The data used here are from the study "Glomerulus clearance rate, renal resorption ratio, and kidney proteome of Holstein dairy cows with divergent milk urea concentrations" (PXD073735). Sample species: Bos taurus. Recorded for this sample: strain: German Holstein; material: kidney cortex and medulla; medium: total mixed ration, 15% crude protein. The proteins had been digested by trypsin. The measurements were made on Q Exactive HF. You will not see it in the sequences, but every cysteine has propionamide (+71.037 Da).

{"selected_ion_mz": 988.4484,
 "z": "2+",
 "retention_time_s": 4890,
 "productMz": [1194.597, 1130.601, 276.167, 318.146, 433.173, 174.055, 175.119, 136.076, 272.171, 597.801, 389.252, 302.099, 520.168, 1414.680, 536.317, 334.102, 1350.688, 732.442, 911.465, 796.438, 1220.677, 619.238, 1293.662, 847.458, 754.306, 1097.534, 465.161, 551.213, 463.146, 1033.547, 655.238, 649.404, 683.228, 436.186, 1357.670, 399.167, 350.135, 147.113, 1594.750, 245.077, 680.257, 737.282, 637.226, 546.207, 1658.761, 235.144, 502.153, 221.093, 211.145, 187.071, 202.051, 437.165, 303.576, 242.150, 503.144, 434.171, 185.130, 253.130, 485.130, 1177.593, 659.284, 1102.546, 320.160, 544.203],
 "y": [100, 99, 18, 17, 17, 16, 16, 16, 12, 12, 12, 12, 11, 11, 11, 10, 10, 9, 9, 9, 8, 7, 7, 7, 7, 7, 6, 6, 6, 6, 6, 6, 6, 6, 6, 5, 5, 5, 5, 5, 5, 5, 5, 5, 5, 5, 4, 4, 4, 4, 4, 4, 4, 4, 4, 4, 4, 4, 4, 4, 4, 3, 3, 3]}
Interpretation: VW[Dioxidation]DEGYPWDM[Oxidation]LFITR - 0.90
Mods: dioxidation on W2 and oxidation on M10 | Monoisotopic mass: 1974.8822 Da | Explained intensity: 76% | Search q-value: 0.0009 | From protein: Flavin-containing monooxygenase 3 (FMO3, Q8HYJ9) | Protein positions: 224-238 | Species: Bos taurus | Order not shown by the fragments: V1-W2
Peak annotations: 136.08 -> Imm-Y, 175.12 -> y1, 187.07 -> internal-EG, 221.09 -> internal-GY, 245.08 -> internal-DE, 276.17 -> y2, 302.10 -> internal-DEG, 318.15 -> b2, 334.10 -> internal-W[Dioxidation]D, 350.14 -> internal-EGY, 389.25 -> y3, 399.17 -> internal-PWD, 433.17 -> b3, 463.15 -> internal-W[Dioxidation]DE, 465.16 -> internal-DEGY, 520.17 -> internal-W[Dioxidation]DEG, 536.32 -> y4, 544.20 -> b4-H2O, 597.80 -> y9 2+, 619.24 -> b5, 649.40 -> y5, 659.28 -> internal-PWDM[Oxidation]L, 732.44 -> y6-CH4SO, 796.44 -> y6, 911.47 -> y7, 1033.55 -> y8-CH4SO, 1097.53 -> y8, 1130.60 -> y9-CH4SO, 1194.60 -> y9, 1293.66 -> y10-CH4SO, 1350.69 -> y11-CH4SO, 1357.67 -> y10, 1414.68 -> y11, 1594.75 -> y13-CH4SO, 1658.76 -> y13